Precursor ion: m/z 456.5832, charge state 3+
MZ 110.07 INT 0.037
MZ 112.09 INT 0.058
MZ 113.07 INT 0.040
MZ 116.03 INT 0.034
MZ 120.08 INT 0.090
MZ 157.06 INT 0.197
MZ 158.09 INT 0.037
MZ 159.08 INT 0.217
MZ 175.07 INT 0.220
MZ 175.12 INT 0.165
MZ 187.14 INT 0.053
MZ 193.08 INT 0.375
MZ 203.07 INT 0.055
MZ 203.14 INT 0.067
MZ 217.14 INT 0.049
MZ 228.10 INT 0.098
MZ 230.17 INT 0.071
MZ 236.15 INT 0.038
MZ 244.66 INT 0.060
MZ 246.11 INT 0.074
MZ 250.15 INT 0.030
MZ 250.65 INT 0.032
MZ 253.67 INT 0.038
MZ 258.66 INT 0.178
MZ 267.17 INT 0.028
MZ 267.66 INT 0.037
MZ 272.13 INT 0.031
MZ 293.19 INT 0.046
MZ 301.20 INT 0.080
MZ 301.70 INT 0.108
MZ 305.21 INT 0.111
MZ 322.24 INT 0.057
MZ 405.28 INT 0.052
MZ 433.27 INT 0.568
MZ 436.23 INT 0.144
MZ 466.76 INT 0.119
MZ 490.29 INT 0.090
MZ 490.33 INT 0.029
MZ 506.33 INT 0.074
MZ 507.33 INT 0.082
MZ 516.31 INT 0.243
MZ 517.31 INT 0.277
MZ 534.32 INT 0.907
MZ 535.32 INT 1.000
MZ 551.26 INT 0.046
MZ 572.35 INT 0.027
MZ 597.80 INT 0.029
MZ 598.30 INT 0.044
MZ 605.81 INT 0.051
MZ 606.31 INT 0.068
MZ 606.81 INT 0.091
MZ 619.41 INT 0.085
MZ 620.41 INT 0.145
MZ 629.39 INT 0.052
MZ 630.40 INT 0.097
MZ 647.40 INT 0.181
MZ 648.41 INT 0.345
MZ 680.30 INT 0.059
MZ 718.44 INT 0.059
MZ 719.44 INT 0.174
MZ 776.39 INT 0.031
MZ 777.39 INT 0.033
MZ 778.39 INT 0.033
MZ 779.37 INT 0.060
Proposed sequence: [TMTpro]-QRVEDFNR
Reliability: very strong
Formula: C52[13C]7H95N17[15N]2O18; Calculated mass: 1366.7278 Da; Mass error: -0.0 ppm; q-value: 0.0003; Protein: Protein FAM32A (FAM32A, Q9Y421); Location: 87-94; Organism: Homo sapiens; Neutral mass: 1366.728 Da; Residues whose order the peaks leave open: F6-N7
Matched peaks:
| m/z | ion |
|---|---|
| 175.12 | y1 |
| 436.23 | y3 |
| 551.26 | y4 |
| 680.30 | y5 |
| 779.37 | y6 |
| 433.27 | b1 |
| 466.76 | b5^2 |
| 158.09 | y1-17 |
| 272.13 | y2-17 |
| 572.35 | b2-17 |
| 405.28 | a1 |
| 112.09 | imm. R-17 |
| 120.08 | imm. F |
| 305.21 | cleaved tag |

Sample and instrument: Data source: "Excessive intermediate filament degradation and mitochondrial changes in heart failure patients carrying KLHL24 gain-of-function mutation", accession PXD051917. The specimen is from Homo sapiens. Cleaved with trypsin. Spectra were recorded on Orbitrap Exploris 480 using HCD fragmentation.